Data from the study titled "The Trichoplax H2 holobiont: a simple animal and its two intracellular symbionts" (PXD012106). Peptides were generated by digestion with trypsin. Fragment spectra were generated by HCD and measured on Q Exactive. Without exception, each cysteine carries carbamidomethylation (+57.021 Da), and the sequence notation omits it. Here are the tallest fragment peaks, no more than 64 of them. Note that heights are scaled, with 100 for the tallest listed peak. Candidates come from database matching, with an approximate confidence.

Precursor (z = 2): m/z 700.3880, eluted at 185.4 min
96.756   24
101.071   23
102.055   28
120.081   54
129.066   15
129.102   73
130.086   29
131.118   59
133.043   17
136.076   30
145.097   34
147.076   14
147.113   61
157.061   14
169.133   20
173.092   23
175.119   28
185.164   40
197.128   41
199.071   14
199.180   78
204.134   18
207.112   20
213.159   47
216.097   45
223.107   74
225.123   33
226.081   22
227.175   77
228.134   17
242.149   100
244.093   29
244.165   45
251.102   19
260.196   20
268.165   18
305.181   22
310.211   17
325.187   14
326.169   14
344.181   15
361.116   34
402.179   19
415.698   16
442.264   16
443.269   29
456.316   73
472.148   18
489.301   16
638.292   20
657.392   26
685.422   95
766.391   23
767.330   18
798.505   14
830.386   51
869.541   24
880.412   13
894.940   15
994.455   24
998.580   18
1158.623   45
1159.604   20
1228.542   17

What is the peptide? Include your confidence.
IQCEAIPVALTGK
Certainty: 90%

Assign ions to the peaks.
- 242.149: b2
- 685.422: y7
- 129.102: y1-18
- 147.113: y1
- 1158.623: y11
- 361.116: internal CEA
- 225.123: b2-17
- 130.086: y1-17
- 102.055: imm. E
- 869.541: y9
- 101.071: imm. Q
- 305.181: y3
- 402.179: b3
- 998.580: y10
- 268.165: internal PVA
- 204.134: y2
- 133.043: imm. C(cam)
- 310.211: internal IPV
- 489.301: y5
- 798.505: y8

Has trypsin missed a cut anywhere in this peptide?
None were missed.

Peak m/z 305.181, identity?
m/z 305.181 is labelled y3, which refers to the last 3 residues (TGK), charge 1+.

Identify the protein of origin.
RNA helicase (TRIADDRAFT_21567, B3RQA4, Trichoplax adhaerens), residues 21 to 33.

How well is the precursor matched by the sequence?
Calculated m/z 700.3843 implies an error of +5.3 ppm.